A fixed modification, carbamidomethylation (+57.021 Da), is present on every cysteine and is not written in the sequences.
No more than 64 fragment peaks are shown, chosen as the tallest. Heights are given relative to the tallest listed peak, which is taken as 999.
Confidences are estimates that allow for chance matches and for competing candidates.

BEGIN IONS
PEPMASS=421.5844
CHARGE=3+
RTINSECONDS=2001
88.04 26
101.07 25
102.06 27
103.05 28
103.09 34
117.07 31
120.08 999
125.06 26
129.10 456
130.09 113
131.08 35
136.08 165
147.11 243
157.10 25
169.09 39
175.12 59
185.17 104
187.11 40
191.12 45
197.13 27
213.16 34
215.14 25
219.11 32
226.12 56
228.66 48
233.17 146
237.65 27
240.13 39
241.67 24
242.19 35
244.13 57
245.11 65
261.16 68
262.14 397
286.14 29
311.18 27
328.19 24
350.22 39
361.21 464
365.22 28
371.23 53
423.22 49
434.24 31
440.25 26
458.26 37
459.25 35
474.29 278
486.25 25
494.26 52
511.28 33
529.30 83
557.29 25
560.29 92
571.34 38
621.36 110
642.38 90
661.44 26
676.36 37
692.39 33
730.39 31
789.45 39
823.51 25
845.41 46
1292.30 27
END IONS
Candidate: LKEISAFIVDK (confidence 95%)
Formula: C59H99N13O17
Calculated monoisotopic mass: 1261.7282 Da
Error: +2.5 ppm
Cleavages seen: 8 of 10
Protein: Acyl-CoA dehydrogenase, C-terminal domain protein (ANACAC_00253, B0M9N1)
Observed mass: 1261.731 Da
Marked peaks: y1 = 147.11, y2 = 262.14, y3 = 361.21, y4 = 474.29, y4(2+) = 237.65, y5 = 621.36, y5(2+) = 311.18, y9(2+) = 511.28, b2 = 242.19, b3 = 371.23, b5 = 571.34, b6 = 642.38, b7 = 789.45, y1-H2O = 129.10, y1-NH3 = 130.09, y2-H2O = 244.13, y2-NH3 = 245.11, int IV-CO = 185.17, int AF-CO = 191.12, int IV = 213.16, int AF = 219.11, int FI-CO = 233.17, int FI = 261.16, int IVD = 328.19, int KEIS = 458.26, immonium D = 88.04, immonium E = 102.06, immonium F = 120.08

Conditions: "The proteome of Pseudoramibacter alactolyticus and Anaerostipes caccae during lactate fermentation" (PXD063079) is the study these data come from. The study covers Anaerostipes caccae and Pseudoramibacter alactolyticus. Sample details: material: cells; time: mid-exponential phase. The digest was prepared with trypsin. MS2 spectra: HCD, acquired on Q Exactive.